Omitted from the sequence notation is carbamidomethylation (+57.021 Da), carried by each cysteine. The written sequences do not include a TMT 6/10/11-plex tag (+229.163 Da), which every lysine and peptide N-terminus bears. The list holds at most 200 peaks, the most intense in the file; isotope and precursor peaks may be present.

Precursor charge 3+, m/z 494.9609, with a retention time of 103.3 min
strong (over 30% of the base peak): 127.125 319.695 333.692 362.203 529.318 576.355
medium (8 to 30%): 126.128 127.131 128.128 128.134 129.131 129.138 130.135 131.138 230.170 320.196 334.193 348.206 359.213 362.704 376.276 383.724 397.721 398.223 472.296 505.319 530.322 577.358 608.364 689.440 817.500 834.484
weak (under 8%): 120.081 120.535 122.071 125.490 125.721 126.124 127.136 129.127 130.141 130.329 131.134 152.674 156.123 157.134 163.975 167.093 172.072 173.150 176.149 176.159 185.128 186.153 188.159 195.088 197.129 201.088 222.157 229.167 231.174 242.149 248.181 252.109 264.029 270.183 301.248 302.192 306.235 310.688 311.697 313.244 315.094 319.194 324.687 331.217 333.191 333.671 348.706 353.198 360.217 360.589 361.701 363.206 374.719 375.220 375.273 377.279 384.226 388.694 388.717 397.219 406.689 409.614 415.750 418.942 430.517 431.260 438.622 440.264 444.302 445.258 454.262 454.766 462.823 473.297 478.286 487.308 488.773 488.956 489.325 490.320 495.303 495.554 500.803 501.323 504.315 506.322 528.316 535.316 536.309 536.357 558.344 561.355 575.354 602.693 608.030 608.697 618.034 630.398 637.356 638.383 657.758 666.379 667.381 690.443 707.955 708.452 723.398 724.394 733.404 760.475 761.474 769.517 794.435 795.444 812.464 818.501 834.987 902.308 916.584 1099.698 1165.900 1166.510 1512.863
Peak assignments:
376.276 → y(1) +K
505.319 → y(2) +E
576.355 → y(3) +A
689.440 → y(4) +L
760.475 → y(5) +A
817.500 → y(6) +G
359.213 → b(1) +E
472.296 → b(2) +L
529.318 → b(3) +G
666.379 → b(4) +H
333.692 → b(4)++
723.398 → b(5) +G
362.203 → b(5)++
794.435 → b(6) +A
397.721 → b(6)++
454.262 → b(7)++ +L
487.308 → y(2)-H2O
558.344 → y(3)-H2O
324.687 → b(4)-H2O++
353.198 → b(5)-H2O++
388.717 → b(6)-H2O++
445.258 → b(7)-H2O++
331.217 → a(1)
444.302 → a(2)
501.323 → a(3)
638.383 → a(4)
488.956 → precursor-H2O+++
157.134 → int AL-CO
167.093 → int GH-CO
185.128 → int AL
195.088 → int GH
201.088 → int AE
242.149 → int GAL
252.109 → int GHG
230.170 → tag ion
126.124 → tag reporter
126.128 → tag reporter
127.125 → tag reporter
127.131 → tag reporter
127.136 → tag reporter
128.128 → tag reporter
128.134 → tag reporter
129.127 → tag reporter
129.131 → tag reporter
129.138 → tag reporter
130.135 → tag reporter
130.141 → tag reporter
131.134 → tag reporter
131.138 → tag reporter
231.174 → tag ion isotope
334.193 → b(4)++ isotope
360.217 → b(1) isotope
362.704 → b(5)++ isotope
363.206 → b(5)++ 2nd isotope
377.279 → y(1) isotope
398.223 → b(6)++ isotope
454.766 → b(7)++ isotope
473.297 → b(2) isotope
506.322 → y(2) isotope
530.322 → b(3) isotope
577.358 → y(3) isotope
667.381 → b(4) isotope
690.443 → y(4) isotope
761.474 → y(5) isotope
795.444 → b(6) isotope
818.501 → y(6) isotope
ID: ELGHGALAEK [99%]
Error: +0.1 ppm
Matched intensity: 77%
Precursor neutral mass: 1481.861 Da
Order taken from the database: none

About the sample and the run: The biological material was derived from Homo sapiens. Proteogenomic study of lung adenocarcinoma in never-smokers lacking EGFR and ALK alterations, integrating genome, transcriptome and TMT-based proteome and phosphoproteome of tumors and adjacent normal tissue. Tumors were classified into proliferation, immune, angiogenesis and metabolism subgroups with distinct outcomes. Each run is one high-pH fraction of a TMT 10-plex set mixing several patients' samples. Sample details: material: lung tissue; clinical group: never-smoker lung adenocarcinoma without EGFR or ALK alteration; extract: tryptic peptides, high-pH reversed-phase fraction, global proteome; fraction: 11. The digest was prepared with trypsin. MS2 spectra: HCD, acquired on Q Exactive.